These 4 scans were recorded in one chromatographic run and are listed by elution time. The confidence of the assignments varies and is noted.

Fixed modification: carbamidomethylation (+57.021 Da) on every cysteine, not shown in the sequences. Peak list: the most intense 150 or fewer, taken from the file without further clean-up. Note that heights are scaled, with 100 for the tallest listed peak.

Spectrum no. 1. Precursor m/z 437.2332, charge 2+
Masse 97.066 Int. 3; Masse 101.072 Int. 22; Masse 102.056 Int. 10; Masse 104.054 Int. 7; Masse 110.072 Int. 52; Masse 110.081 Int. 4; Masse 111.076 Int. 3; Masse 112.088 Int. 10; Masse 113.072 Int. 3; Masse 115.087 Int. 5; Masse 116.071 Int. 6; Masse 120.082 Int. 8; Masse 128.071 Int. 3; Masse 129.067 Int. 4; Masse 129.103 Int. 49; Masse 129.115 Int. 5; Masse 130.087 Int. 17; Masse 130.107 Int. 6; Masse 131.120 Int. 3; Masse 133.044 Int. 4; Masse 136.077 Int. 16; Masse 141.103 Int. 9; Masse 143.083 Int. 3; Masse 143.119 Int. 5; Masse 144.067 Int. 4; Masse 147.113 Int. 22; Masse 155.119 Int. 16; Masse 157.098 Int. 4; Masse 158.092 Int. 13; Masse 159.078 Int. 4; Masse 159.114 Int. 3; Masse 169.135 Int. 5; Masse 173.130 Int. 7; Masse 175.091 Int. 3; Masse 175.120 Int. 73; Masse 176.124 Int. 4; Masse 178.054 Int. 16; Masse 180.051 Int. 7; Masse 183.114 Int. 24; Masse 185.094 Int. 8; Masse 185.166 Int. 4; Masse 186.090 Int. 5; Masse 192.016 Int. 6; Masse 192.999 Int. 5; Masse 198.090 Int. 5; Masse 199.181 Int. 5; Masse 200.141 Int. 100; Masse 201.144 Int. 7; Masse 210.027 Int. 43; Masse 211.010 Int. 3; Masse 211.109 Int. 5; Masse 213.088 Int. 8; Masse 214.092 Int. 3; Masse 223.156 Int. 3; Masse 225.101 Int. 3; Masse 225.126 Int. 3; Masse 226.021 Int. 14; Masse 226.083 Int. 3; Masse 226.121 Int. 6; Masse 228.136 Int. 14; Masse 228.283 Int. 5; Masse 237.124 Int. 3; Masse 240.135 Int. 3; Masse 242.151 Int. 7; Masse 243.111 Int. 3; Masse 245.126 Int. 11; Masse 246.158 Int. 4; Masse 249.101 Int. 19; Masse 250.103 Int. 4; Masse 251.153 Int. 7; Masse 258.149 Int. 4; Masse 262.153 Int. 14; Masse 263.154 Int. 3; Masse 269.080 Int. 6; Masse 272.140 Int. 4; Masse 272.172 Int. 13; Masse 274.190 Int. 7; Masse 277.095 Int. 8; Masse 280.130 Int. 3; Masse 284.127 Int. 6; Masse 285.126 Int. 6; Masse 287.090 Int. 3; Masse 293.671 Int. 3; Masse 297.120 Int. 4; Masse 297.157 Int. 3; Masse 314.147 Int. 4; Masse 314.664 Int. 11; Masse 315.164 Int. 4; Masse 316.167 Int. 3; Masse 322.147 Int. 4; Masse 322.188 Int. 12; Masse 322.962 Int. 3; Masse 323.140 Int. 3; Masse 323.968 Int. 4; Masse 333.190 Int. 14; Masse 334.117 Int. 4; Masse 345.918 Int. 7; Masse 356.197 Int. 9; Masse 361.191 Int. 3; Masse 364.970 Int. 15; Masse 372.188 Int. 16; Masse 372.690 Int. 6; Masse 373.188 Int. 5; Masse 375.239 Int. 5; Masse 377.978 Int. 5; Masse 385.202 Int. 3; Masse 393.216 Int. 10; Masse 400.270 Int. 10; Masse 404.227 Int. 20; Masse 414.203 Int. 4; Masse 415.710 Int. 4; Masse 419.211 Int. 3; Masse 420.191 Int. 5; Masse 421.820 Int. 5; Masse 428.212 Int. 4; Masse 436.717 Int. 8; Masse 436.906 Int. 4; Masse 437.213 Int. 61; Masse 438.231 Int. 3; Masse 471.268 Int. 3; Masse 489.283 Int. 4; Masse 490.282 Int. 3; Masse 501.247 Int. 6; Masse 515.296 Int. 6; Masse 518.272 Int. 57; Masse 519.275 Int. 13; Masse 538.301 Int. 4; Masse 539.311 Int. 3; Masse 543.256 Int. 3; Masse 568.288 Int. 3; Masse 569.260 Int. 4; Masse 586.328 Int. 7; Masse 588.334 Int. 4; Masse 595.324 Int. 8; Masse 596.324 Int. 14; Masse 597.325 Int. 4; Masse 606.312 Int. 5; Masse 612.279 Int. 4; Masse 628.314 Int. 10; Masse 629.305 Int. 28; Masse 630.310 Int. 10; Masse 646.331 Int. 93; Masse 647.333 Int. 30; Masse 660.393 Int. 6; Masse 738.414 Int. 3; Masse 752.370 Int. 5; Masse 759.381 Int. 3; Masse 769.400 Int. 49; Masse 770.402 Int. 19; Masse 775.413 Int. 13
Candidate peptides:
- NLQNAASR: 95%
Modifications: none | Mass error: +6.2 ppm | Matched intensity: 37% | Backbone bonds with an ion: 6 of 7 | Taxon: Bombyx mori
Annotated peaks: 101.072 is imm Q, 112.088 is imm R-NH3, 129.115 is imm R, 158.092 is y1-NH3+, 175.120 is y1+, 176.124 is y1+ iso1, 200.141 is a2+, 201.144 is a2+ iso1, 211.109 is b2-NH3+, 228.136 is b2+, 245.126 is y2-NH3+, 262.153 is y2+, 263.154 is y2+ iso1, 314.147 is internal-QNA, 314.664 is y6-H2O++, 315.164 is y6-H2O++ iso1, 333.190 is y3+, 356.197 is b3+, 404.227 is y4+, 501.247 is y5-NH3+, 518.272 is y5+, 519.275 is y5+ iso1, 628.314 is y6-H2O+, 629.305 is y6-NH3+, 630.310 is y6-NH3+ iso1, 646.331 is y6+, 647.333 is y6+ iso1

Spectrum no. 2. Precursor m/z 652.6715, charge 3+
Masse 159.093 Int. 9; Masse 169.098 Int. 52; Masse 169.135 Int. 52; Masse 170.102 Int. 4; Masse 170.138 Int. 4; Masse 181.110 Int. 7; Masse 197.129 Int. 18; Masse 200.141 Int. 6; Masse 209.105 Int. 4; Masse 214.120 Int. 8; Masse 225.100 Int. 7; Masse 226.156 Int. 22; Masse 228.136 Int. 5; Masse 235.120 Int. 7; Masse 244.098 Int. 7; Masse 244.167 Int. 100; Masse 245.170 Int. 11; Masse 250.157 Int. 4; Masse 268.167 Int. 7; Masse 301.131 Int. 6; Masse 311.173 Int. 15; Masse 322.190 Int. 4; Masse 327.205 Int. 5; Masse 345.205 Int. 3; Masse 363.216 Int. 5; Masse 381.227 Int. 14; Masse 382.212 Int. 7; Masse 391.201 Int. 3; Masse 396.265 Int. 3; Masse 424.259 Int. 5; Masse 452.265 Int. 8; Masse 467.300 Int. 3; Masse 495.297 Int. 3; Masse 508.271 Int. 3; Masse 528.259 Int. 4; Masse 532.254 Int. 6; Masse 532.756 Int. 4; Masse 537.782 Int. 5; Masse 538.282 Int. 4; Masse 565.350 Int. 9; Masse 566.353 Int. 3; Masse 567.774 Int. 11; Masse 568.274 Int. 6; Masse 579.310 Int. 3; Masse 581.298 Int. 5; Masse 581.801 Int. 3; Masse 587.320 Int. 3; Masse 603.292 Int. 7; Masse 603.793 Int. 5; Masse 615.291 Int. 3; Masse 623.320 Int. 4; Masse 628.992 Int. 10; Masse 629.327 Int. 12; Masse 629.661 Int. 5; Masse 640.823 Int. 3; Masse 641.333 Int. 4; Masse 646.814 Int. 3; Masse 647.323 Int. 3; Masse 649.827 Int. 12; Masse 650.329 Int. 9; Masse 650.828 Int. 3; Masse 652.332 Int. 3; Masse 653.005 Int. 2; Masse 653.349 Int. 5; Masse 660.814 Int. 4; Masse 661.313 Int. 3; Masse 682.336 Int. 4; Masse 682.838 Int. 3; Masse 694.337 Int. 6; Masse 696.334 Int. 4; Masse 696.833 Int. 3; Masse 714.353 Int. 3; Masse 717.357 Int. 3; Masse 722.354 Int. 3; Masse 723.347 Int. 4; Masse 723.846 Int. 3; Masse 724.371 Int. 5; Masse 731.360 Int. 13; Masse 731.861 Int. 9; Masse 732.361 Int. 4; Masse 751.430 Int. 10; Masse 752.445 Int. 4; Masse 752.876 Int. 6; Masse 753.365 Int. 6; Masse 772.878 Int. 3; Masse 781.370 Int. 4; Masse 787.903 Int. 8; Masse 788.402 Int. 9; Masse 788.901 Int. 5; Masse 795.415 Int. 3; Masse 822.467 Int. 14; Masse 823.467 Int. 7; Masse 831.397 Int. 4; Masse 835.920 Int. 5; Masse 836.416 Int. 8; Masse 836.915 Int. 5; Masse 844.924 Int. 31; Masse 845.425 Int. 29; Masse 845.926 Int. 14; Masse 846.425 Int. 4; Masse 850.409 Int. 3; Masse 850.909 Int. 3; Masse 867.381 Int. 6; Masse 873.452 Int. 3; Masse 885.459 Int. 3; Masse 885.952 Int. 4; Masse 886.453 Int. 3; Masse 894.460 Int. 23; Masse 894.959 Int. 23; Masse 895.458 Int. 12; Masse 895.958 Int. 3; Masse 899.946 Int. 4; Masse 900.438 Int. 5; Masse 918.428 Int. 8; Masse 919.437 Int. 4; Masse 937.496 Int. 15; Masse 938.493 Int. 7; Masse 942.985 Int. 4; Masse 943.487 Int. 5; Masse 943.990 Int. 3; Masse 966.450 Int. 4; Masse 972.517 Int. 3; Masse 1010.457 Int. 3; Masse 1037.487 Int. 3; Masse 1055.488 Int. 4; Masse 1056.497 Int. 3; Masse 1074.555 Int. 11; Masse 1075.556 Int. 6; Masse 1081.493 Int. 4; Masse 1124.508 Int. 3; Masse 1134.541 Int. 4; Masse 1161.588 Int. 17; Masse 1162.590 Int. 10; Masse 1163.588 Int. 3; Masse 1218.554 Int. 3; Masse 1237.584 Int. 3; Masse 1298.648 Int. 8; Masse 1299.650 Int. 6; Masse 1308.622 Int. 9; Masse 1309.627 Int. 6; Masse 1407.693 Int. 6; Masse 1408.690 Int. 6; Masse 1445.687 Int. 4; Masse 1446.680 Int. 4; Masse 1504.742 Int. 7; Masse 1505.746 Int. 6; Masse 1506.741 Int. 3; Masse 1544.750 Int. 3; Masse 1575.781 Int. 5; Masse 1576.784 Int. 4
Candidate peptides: unknown

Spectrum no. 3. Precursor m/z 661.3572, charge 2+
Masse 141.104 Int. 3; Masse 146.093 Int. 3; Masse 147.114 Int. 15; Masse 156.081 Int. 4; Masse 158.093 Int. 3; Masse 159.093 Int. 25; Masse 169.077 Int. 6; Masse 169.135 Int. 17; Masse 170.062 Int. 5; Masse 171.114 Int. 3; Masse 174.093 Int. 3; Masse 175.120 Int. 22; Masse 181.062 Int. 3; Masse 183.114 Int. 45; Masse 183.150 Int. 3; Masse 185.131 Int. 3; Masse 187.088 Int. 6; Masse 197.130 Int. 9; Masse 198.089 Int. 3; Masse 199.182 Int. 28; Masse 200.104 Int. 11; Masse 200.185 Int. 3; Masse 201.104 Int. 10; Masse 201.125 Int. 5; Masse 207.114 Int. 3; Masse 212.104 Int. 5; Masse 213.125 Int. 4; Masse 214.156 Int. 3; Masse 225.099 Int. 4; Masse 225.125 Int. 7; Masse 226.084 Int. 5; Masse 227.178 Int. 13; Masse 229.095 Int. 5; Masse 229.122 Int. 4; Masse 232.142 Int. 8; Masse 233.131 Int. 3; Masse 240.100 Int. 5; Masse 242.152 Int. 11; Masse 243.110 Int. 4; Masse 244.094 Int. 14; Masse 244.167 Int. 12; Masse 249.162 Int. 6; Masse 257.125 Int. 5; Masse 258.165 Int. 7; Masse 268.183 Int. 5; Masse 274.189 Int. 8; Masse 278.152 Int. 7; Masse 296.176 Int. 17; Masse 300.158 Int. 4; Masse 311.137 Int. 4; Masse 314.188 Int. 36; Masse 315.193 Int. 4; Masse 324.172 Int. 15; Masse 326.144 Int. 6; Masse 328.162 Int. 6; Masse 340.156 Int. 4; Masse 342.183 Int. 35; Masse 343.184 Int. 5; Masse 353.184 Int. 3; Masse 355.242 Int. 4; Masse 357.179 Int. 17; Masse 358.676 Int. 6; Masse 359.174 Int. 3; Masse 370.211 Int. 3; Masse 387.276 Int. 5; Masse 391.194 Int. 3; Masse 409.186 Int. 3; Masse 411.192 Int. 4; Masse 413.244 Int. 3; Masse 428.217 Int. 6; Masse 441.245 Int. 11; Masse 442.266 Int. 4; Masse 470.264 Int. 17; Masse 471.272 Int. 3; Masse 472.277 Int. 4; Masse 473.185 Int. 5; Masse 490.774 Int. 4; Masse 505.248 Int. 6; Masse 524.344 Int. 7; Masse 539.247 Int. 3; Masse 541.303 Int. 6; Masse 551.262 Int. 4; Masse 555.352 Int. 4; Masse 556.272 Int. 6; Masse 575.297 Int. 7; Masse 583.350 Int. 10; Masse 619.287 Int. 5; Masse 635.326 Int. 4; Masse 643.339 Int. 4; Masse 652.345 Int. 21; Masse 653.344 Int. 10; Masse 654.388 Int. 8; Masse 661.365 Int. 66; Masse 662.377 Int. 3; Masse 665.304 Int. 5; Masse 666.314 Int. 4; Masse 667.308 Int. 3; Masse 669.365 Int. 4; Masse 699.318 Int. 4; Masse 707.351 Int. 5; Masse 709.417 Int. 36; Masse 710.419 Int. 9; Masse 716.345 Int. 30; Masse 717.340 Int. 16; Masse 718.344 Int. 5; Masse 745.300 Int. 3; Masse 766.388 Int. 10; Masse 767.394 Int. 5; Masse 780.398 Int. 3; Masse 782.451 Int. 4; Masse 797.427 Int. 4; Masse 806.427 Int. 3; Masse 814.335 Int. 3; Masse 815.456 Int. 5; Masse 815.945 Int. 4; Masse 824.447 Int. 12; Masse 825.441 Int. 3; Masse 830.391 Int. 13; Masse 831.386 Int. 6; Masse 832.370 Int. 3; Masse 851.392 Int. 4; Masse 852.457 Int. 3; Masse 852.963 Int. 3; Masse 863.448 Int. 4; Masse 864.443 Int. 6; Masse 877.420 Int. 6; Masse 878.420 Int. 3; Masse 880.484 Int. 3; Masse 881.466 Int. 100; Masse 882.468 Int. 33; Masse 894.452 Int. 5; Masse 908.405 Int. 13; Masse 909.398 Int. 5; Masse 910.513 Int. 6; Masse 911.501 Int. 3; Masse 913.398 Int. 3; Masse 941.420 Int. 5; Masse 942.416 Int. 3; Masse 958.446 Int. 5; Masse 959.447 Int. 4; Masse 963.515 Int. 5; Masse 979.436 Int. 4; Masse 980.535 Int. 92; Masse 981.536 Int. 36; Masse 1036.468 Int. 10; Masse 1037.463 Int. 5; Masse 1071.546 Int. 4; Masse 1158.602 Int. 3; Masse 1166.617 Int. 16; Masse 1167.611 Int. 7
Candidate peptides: no reliable match

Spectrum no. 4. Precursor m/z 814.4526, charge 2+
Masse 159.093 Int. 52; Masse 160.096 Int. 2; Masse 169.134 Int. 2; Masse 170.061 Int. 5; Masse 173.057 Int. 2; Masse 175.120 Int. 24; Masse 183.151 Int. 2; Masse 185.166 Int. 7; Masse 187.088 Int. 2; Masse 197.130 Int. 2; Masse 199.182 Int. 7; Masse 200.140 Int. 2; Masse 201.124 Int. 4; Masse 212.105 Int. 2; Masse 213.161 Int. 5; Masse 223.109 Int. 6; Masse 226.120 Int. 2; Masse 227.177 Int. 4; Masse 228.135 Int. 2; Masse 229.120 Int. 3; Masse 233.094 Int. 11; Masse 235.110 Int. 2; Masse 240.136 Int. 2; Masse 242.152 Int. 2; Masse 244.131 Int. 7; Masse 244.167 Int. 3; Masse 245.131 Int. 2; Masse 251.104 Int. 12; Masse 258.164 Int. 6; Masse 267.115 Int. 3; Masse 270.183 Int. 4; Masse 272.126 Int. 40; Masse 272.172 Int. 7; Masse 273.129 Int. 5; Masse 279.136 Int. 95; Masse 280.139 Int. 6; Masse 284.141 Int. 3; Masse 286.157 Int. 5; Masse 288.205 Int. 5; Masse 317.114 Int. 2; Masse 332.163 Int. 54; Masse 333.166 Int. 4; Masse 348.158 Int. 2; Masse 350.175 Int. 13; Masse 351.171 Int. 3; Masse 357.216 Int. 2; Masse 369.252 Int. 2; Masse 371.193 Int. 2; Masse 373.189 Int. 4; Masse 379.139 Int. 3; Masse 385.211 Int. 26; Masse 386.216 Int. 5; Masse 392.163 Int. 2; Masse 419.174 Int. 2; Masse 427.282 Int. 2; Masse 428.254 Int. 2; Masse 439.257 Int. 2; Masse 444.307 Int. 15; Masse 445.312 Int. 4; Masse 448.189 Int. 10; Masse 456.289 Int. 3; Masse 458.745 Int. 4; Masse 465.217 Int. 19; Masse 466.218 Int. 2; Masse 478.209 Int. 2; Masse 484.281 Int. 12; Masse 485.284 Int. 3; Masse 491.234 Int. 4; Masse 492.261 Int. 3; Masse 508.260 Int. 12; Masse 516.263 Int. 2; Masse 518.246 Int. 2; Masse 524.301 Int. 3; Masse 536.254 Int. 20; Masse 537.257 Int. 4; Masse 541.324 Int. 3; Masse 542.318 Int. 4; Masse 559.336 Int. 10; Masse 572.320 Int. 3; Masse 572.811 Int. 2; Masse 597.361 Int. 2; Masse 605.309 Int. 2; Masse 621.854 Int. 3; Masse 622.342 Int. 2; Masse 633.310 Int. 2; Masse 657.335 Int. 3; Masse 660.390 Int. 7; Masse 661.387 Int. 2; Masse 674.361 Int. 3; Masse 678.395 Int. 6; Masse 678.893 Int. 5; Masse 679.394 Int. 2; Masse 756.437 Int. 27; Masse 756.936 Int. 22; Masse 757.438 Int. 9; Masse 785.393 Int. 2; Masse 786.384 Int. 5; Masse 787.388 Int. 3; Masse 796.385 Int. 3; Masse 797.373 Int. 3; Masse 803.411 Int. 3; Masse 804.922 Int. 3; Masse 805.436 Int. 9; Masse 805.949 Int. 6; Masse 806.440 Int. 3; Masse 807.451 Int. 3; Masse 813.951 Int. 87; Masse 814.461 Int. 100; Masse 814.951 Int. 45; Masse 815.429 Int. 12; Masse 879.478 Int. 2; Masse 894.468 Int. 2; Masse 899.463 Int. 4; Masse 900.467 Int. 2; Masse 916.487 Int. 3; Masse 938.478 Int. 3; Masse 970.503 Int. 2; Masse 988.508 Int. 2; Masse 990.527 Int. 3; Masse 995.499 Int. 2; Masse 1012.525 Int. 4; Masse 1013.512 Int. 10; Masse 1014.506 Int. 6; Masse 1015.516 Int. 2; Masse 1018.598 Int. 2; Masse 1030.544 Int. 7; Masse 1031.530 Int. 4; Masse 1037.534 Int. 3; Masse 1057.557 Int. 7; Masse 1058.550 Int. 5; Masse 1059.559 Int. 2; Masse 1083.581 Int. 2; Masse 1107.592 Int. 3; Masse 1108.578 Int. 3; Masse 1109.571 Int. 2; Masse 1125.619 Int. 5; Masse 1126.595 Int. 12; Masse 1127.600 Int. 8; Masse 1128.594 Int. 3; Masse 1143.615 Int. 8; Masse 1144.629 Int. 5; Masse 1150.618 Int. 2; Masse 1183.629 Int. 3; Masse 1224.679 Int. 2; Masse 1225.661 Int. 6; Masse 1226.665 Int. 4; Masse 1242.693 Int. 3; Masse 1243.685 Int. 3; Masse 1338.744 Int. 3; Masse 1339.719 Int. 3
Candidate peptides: unassigned
Several fragments fit a peptide of similar m/z: DGVLVINIEDDRIR (2+, m/z 813.95): 173.057 is b2+, 175.120 is y1+, 272.126 is b3+, 288.205 is y2+, 385.211 is b4+, 444.307 is y3+, 597.361 is b6+, 674.361 is y5+, 916.487 is y7+, 1143.615 is y9+

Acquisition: The sample analysed here came from Bombyx mori. Protein cleavage by trypsin. Instrument = Orbitrap Exploris 480; fragmentation = HCD.